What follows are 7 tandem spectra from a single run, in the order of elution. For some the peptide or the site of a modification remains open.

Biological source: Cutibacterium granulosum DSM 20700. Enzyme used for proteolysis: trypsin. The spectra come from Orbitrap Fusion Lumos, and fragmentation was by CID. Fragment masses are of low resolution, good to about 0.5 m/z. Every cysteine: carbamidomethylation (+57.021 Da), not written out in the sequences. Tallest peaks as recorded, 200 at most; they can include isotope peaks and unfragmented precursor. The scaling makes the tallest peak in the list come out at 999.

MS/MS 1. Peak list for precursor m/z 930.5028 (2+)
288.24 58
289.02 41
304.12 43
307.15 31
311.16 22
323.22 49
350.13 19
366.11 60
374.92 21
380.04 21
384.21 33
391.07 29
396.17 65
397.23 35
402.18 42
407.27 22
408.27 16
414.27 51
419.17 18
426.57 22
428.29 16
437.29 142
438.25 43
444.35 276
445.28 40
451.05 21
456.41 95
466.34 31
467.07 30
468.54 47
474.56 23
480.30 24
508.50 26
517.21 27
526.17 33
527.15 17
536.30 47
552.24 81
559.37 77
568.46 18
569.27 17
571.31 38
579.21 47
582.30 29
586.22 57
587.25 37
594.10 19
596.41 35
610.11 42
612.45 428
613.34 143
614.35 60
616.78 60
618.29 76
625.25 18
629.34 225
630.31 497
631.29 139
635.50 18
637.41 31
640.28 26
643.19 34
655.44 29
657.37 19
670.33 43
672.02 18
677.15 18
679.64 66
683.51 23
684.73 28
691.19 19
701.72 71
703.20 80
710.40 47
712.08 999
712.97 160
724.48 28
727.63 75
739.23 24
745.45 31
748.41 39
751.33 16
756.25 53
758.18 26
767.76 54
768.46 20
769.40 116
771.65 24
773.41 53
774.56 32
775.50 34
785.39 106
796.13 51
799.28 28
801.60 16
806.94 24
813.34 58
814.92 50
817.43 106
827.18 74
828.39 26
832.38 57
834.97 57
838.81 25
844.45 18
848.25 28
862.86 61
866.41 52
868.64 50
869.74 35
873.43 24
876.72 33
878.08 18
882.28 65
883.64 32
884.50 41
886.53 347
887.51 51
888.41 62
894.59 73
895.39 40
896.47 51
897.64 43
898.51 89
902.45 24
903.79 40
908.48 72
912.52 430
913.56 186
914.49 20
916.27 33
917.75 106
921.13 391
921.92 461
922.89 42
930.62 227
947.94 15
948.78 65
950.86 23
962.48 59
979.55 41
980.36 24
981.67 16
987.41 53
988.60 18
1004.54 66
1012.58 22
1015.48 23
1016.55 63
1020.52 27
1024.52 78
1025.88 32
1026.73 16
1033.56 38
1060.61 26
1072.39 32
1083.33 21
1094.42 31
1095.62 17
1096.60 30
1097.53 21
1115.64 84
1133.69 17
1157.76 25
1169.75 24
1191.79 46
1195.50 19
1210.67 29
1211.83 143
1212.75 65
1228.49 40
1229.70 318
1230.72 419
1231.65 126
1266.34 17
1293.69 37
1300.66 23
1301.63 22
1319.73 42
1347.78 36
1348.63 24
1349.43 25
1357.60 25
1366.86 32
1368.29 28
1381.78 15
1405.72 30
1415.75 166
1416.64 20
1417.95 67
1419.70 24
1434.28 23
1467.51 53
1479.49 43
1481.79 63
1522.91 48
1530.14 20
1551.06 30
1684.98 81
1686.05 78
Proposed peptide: LHADGHSVVVVDADLRR at M+1
Reliability: 98%
Modifications: none
Monoisotopic mass: 1857.9809 Da
Marked peaks:
b3-H2O 304.12
b4 437.29
b4 isotope 438.25
y3 444.35
y3 isotope 445.28
a5 466.34
y4 559.37
y5 630.31
b6 631.29
y13-H2O++ 703.20
y13++ 712.08
y6 745.45
y14++ 769.40
b8 817.43
b9-H2O 898.51
parent-H2O++ 921.13
parent-NH3++ 921.92
b10 1015.48
b11-H2O 1096.60
b11-H2O isotope 1097.53
b12 1229.70
b13 1300.66
b13 isotope 1301.63
y12-H2O 1347.78
y12-H2O isotope 1348.63
b14 1415.75
b14 isotope 1416.64
b16 1684.98
b16 isotope 1686.05

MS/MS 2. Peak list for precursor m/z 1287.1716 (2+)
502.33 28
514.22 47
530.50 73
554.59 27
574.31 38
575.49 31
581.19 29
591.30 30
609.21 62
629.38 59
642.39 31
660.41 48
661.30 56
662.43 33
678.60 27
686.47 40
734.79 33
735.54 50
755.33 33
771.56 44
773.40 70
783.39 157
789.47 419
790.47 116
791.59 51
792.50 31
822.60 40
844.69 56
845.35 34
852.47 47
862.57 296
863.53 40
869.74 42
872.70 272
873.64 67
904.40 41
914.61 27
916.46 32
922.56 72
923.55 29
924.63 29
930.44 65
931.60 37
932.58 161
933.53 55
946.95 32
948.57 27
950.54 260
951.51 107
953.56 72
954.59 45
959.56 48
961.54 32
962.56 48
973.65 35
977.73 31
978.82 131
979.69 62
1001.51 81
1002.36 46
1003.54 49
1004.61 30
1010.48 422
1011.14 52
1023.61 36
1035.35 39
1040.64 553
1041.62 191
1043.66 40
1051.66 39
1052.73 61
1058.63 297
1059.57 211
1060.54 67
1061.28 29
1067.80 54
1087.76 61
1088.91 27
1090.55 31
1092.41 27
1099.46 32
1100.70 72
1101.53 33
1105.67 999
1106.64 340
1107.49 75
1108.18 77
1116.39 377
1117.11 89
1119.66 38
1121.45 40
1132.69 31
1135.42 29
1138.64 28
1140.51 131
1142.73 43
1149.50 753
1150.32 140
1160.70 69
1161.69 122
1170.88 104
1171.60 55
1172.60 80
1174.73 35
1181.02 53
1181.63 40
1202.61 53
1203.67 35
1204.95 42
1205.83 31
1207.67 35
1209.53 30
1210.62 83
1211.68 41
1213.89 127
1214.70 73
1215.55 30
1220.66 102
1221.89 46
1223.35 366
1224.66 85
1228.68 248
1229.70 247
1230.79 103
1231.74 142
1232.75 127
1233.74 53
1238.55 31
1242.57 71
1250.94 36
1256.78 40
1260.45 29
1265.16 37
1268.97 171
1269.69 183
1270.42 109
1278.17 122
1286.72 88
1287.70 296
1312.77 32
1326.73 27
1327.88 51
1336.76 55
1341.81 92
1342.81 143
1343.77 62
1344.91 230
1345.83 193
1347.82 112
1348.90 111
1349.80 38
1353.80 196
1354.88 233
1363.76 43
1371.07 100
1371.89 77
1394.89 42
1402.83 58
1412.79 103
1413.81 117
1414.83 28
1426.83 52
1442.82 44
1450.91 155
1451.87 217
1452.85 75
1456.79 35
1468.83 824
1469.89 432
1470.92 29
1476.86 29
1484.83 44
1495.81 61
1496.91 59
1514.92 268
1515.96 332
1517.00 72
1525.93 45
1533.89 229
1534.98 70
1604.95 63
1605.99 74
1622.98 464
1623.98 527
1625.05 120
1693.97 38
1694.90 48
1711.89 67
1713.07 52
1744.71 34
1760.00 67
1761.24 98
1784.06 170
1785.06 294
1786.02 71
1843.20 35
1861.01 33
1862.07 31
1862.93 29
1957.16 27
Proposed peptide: VIEPDGTTHPLAIGLPGDREIDEK at M+1
Reliability: 99%
Modifications: none
Monoisotopic mass: 2571.3180 Da
From protein: Proline--tRNA ligase (proS, U1F940)
Marked peaks:
y6 789.47
y6 isotope 790.47
a9 922.56
b9-H2O 932.58
b9-H2O isotope 933.53
b9 950.54
b9 isotope 951.51
y8 961.54
y19++ 1010.48
y9 1058.63
y9 isotope 1059.57
y21++ 1116.39
a11 1132.69
b11-H2O 1142.73
b22++ 1149.50
b11 1160.70
y10 1171.60
y11-H2O 1210.62
y11 1228.68
b12 1231.74
b12 isotope 1232.75
y12 1341.81
b13 1344.91
b13 isotope 1345.83
y13 1412.79
b15 1514.92
y14 1525.93
y15-H2O 1604.95
y15 1622.98
y15 isotope 1623.98
y16 1760.00
b18 1784.06
y17 1861.01
y17 isotope 1862.07

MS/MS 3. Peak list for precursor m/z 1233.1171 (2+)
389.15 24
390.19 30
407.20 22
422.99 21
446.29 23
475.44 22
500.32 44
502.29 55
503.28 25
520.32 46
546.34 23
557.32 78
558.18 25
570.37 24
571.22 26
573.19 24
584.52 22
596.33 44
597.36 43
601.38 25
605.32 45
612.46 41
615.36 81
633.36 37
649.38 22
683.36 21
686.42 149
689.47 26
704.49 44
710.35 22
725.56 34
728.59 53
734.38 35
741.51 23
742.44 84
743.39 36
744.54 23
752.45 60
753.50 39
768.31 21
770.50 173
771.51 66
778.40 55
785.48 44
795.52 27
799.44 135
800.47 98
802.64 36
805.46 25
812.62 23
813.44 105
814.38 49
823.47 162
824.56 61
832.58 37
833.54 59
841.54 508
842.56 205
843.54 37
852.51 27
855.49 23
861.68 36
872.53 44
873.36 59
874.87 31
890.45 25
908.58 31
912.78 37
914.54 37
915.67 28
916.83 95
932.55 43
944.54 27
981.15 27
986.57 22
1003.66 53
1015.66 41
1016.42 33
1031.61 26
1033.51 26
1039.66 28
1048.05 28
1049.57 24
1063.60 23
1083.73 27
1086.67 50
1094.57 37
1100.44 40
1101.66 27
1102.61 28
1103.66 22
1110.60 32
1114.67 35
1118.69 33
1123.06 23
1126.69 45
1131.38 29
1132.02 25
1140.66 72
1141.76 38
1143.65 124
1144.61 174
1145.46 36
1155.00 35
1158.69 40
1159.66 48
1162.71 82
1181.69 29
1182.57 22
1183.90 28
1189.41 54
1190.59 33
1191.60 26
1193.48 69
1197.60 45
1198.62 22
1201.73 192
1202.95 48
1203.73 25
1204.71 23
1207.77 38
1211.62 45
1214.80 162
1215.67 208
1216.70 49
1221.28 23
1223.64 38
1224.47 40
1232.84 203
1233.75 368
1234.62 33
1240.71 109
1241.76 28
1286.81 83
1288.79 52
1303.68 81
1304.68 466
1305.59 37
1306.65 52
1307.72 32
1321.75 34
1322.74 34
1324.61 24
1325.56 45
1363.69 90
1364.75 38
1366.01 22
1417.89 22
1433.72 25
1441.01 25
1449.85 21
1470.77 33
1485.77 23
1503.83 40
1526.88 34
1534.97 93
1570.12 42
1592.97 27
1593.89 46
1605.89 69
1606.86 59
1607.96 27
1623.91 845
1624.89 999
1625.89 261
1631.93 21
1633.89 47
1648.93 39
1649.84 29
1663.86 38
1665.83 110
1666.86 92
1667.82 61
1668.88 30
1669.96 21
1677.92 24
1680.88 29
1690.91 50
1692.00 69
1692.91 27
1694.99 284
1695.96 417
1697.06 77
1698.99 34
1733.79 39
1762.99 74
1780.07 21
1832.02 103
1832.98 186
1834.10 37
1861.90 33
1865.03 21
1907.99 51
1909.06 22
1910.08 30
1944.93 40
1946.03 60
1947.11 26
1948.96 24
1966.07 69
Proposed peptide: SATFILHAPYGYGTLSVESGTHR at M+1
Reliability: 99%
Modifications: none
Monoisotopic mass: 2463.2183 Da
From protein: Peptide chain release factor 2 (prfB, A0A9X5LTY6)
Marked peaks:
b4 407.20
b5 520.32
y5 557.32
y5 isotope 558.18
b6-H2O 615.36
b6 633.36
y6 686.42
a7 742.44
b7-H2O 752.45
b7 770.50
b7 isotope 771.51
y7 785.48
a8 813.44
b8-H2O 823.47
b8-H2O isotope 824.56
b8 841.54
b8 isotope 842.56
y8-NH3 855.49
y8 872.53
y17++ 916.83
b10-H2O 1083.73
y10 1086.67
b11-H2O 1140.66
b11-H2O isotope 1141.76
y11 1143.65
y21-H2O++ 1144.61
b11 1158.69
b12-H2O 1303.68
b12 1321.75
b12 isotope 1322.74
y13 1363.69
y13 isotope 1364.75
y14 1526.88
b15 1592.97
y15-H2O 1605.89
y15 1623.91
y15 isotope 1624.89
y16 1694.99
y17 1832.02
b18 1907.99
b18 isotope 1909.06

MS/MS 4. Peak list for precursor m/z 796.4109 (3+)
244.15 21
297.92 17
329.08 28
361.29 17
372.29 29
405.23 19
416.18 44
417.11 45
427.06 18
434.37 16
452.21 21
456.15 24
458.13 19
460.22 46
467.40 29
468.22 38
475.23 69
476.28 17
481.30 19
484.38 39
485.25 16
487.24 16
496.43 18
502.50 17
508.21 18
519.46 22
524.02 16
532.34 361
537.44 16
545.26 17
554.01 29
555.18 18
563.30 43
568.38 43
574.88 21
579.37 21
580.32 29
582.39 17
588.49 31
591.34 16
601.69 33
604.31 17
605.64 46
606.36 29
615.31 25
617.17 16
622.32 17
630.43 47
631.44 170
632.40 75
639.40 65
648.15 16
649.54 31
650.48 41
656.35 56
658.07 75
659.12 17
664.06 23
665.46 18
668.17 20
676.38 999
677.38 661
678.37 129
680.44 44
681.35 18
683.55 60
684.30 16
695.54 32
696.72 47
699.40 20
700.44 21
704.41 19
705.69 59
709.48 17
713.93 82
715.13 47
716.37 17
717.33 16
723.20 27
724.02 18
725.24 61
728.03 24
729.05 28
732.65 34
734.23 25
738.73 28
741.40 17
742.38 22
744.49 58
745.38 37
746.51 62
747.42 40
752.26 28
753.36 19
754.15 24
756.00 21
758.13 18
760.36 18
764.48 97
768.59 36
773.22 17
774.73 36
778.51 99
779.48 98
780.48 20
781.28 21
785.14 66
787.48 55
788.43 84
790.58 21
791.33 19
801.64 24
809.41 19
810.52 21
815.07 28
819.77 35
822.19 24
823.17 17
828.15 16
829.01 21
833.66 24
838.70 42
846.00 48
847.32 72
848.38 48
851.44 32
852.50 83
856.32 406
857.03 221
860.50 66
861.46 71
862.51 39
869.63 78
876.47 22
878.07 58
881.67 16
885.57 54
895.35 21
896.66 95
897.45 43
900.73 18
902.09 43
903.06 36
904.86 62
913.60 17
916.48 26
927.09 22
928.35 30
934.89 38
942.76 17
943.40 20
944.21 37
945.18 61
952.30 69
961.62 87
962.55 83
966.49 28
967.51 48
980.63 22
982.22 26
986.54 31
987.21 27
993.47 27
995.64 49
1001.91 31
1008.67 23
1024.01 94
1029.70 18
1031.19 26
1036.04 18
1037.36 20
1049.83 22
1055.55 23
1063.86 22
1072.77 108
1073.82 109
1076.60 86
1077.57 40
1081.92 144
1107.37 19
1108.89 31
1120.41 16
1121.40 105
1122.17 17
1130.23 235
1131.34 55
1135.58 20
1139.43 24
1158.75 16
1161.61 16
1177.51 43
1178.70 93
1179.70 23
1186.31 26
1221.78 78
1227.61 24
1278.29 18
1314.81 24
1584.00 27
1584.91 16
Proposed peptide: KNELFLDVLHTDGIDPYPGSR at M+1
Reliability: 75%
Competing matches: KN[Deamidated]ELFLDVLHTDGIDPYPGSR (prob. 20%)
Marked peaks under the best match:
b3 372.29
y5 579.37
y6 676.38
b15++ 856.32
b7 860.50
y9 961.62
b9 or y19++ 1072.77
y10 1076.60
y10 isotope 1077.57
y12 1314.81

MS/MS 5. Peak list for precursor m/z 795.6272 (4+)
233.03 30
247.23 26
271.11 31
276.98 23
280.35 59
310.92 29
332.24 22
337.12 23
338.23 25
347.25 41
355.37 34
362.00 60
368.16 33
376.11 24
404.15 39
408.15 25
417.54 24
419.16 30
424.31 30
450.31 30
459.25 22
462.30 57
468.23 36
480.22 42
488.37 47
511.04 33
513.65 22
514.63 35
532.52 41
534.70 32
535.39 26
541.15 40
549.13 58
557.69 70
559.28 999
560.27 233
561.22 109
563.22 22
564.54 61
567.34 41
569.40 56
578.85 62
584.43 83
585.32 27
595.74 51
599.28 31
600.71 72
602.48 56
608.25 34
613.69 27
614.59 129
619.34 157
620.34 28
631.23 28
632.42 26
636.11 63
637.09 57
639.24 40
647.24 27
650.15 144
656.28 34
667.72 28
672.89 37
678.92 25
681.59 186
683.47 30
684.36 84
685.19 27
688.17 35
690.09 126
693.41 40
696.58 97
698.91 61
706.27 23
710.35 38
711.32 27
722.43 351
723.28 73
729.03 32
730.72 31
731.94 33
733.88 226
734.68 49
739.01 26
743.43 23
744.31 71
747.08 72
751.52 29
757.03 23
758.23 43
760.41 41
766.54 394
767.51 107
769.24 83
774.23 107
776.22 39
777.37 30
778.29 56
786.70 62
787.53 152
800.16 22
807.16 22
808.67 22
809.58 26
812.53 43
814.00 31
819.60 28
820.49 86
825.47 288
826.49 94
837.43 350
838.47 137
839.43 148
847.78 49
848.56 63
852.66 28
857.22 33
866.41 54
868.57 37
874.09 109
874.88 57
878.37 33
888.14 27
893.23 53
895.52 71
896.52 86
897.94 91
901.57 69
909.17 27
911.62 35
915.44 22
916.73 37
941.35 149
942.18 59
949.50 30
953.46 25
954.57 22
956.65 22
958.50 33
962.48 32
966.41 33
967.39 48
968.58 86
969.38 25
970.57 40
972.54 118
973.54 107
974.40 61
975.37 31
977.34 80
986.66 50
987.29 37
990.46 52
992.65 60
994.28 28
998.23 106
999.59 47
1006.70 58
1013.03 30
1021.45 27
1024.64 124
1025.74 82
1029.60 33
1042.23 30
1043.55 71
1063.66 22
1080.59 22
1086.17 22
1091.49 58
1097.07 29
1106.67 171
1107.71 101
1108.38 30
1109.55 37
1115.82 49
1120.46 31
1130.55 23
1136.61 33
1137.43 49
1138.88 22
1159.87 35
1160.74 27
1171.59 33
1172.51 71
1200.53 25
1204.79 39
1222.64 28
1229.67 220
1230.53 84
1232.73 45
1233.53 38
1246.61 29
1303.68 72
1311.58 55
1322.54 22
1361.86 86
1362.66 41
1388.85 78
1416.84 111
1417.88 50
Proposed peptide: LAETGHDYVGLAASVPHYLSEMDYPDATR at M+1
Reliability: 99%
Modifications: none
Monoisotopic mass: 3177.4713 Da
From protein: PAC2 family protein (H641_01341, U1GJD6)
Marked peaks:
y3 347.25
y4 462.30
y5 559.28
y5 isotope 560.27
b12++ 614.59
b13++ 650.15
b14-H2O++ 684.36
y6 722.43
y6 isotope 723.28
b15-H2O++ 733.88
y7-NH3 820.49
y7 837.43
y7 isotope 838.47
y16++ or b18++ 941.35
y8 or b9-H2O 968.58
b19++ 998.23
b10 1043.55
b26++ 1416.84

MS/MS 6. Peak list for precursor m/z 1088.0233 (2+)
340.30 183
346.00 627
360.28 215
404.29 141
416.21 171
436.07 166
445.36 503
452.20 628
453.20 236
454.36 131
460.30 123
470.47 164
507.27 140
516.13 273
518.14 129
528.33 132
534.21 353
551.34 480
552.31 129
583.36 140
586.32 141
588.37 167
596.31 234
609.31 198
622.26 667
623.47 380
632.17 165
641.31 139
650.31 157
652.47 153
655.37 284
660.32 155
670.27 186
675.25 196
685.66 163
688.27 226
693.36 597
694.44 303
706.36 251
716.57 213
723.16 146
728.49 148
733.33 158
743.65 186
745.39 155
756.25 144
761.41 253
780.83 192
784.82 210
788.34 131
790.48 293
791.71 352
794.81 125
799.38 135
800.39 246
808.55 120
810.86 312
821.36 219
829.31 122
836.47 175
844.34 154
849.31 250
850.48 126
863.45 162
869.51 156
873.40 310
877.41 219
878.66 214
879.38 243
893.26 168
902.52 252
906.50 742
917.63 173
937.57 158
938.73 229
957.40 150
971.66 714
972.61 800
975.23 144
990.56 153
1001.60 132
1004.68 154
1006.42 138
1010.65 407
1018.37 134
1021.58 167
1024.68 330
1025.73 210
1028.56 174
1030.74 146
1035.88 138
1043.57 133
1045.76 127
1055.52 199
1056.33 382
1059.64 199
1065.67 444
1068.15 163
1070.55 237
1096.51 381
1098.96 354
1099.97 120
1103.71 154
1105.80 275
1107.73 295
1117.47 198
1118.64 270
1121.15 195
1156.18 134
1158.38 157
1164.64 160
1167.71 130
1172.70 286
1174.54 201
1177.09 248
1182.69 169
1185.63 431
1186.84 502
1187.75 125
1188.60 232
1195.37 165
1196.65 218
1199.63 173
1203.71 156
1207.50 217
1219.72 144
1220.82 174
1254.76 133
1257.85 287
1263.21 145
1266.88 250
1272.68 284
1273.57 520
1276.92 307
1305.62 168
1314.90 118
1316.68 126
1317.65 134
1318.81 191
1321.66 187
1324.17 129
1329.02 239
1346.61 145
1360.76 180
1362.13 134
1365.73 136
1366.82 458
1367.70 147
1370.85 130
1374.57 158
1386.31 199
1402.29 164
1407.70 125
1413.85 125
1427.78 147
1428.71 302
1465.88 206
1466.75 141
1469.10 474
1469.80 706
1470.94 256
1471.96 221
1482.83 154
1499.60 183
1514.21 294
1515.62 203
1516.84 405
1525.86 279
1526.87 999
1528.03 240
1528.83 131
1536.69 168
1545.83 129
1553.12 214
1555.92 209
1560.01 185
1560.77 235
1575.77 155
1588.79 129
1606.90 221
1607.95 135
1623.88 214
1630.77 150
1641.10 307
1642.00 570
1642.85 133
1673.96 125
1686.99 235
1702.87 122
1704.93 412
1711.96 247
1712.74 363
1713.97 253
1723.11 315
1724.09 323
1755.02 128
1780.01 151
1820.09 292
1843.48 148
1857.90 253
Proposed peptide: DFTVADGPVSTIYDAAVNYR at M+1
Reliability: 60%
Competing matches: DFTVADGPVSTIYDAAVN[Deamidated]YR (prob. 35%)
From protein: Aconitate hydratase (acnA, U1GJL3)
Marked peaks under the best match:
b4-H2O 445.36
y3 452.20
y3 isotope 453.20
b5 534.21
y4 551.34
y4 isotope 552.31
y5 622.26
b7-H2O 688.27
y6 693.36
y6 isotope 694.44
b7 706.36
y7 808.55
b9 902.52
y8 971.66
y10 1185.63
b12 1203.71
y11 1272.68
b13 1366.82
b13 isotope 1367.70
y14 1525.86
b16 1623.88
y15 1641.10
b17-H2O 1704.93
y16 1711.96

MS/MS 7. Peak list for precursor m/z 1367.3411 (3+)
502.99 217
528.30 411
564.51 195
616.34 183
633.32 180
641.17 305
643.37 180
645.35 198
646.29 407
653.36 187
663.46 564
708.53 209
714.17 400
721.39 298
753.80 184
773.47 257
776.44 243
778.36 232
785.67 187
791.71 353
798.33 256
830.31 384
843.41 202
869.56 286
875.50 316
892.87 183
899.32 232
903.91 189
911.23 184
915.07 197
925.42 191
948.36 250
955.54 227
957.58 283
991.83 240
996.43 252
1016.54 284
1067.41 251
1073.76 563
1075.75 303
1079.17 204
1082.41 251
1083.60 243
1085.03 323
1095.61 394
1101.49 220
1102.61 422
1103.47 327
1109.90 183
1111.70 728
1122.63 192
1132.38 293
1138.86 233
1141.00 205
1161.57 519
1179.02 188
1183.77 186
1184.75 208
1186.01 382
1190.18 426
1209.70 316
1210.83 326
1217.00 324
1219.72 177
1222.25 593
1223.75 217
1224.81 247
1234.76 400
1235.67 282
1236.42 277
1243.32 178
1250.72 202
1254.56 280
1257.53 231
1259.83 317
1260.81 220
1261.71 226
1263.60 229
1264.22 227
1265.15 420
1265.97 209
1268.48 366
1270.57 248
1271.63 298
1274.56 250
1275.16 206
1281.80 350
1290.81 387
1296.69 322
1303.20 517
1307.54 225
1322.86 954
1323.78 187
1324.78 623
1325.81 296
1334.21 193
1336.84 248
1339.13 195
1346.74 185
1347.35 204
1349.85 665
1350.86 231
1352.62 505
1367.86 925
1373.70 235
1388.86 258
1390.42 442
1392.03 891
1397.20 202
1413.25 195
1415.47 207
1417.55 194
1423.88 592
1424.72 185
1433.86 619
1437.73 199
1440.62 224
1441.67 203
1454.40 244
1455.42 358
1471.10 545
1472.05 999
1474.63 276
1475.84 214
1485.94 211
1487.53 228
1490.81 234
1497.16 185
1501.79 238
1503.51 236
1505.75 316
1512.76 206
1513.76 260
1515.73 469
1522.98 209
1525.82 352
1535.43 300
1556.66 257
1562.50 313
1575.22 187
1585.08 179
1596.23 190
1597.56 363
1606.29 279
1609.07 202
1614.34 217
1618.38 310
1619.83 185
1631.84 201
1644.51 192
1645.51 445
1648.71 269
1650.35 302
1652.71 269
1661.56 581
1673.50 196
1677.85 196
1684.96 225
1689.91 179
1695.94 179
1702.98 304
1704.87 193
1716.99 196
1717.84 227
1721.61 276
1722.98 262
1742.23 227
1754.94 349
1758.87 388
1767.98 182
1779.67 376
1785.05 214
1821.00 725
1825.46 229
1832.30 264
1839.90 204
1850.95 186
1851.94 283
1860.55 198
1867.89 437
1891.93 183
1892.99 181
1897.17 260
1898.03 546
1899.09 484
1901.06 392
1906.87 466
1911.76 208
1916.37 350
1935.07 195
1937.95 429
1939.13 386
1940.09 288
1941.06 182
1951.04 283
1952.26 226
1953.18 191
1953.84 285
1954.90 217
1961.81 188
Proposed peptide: AKAEAGDLLFGNMDTWVLWNLTGGVN[Deamidated]GGVHVTEPTNASR at M+1
Reliability: 60%
Competing matches: AKAEAGDLLFGN[Deamidated]MDTWVLWNLTGGVN[Deamidated]GGVHVTEPTNASR (prob. 10%); anything else (prob. 30%)
Marked peaks under the best match:
b6 528.30
b7 643.37
y6 645.35
b9 869.56
y8 875.50
b10 1016.54
b11 1073.76
y10 1111.70
y22++ 1141.00
y23++ 1190.18
y11 1210.83
y13 1324.78
y13 isotope 1325.81
b14 1433.86